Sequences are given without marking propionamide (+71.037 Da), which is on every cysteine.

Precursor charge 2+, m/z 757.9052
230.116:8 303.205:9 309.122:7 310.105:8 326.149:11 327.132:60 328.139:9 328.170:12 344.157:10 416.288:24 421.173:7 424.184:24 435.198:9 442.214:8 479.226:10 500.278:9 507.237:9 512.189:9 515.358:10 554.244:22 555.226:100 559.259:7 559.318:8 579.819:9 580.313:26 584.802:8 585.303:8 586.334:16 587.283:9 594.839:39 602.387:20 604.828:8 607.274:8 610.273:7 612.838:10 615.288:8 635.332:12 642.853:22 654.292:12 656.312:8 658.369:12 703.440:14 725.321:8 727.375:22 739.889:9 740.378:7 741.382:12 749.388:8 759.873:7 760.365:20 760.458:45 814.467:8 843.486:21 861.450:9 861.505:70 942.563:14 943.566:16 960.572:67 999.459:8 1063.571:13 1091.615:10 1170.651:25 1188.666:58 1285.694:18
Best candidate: TQN[Ammonia-loss]PMVTGTSVLGVK
Estimated probability: 85%
Other possibilities: -
Modifications: ammonia loss on N3
Theoretical neutral mass: 1513.7810 Da
Precursor mass error: +9.8 ppm
Matched intensity: 64%
Cleavages seen: 11 of 14
Observed mass: 1513.796 Da
Residues the ladder does not order: T1-Q2, G13-K15
Explained peaks:
230.116 8 b2
303.205 9 y3
309.122 7 b3-H2O
310.105 8 b3-NH3
326.149 11 n/a
327.132 60 b3
328.139 9 n/a
328.170 12 int(PMV)
344.157 10 n/a
416.288 24 y4
421.173 7 n/a
424.184 24 b4
435.198 9 n/a
442.214 8 n/a
479.226 10 n/a
500.278 9 n/a
507.237 9 n/a
512.189 9 n/a
515.358 10 y5
554.244 22 n/a
555.226 100 b5
559.259 7 n/a
559.318 8 n/a
579.819 9 n/a
580.313 26 n/a
584.802 8 n/a
585.303 8 n/a
586.334 16 y12-NH3++
587.283 9 n/a
594.839 39 y12++
602.387 20 y6
604.828 8 n/a
607.274 8 n/a
610.273 7 n/a
612.838 10 n/a
615.288 8 n/a
635.332 12 n/a
642.853 22 n/a
654.292 12 b6
656.312 8 n/a
658.369 12 n/a
703.440 14 y7
725.321 8 n/a
727.375 22 n/a
739.889 9 n/a
740.378 7 n/a
741.382 12 n/a
749.388 8 p-NH3++
759.873 7 n/a
760.365 20 n/a
760.458 45 y8
814.467 8 n/a
843.486 21 y9-H2O
861.450 9 n/a
861.505 70 y9
942.563 14 y10-H2O
943.566 16 y10-H2O M+1
960.572 67 y10
999.459 8 n/a
1063.571 13 n/a
1091.615 10 y11
1170.651 25 y12-H2O
1188.666 58 y12
1285.694 18 y13

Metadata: The sample was taken from Homo sapiens. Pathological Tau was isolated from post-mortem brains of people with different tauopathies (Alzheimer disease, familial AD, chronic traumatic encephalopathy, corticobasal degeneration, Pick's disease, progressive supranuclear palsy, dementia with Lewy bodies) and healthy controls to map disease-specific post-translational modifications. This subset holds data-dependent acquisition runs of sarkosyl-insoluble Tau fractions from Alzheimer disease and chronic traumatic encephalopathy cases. Recorded for this sample: material: cerebral cortex; clinical group: Alzheimer disease; extract: sarkosyl-insoluble fraction. Peptides were produced with trypsin as the protease. MS instrument: timsTOF Pro.